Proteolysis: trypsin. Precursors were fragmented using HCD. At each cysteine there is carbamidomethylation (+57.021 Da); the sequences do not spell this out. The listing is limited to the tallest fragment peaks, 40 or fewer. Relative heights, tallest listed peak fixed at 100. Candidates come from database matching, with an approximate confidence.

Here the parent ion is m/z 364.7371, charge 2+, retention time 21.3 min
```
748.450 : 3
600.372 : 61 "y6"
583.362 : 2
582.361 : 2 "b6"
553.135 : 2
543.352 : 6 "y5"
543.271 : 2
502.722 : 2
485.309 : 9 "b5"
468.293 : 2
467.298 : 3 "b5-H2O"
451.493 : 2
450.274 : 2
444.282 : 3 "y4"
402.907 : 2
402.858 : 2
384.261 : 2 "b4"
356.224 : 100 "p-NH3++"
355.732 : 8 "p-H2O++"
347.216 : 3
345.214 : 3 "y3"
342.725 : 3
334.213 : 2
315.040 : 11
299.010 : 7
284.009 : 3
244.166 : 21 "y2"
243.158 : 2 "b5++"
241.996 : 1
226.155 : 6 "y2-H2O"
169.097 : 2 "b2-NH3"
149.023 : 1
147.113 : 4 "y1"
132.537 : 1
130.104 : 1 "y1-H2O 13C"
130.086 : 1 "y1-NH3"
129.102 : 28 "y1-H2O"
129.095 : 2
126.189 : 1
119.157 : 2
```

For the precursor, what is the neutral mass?
With 1.00728 as the proton mass, (m/z − 1.00728) × 2 = 727.460 Da.

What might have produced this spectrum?
KGVVTPK
ID confidence: 99%

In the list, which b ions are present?
b4, b5 and b6.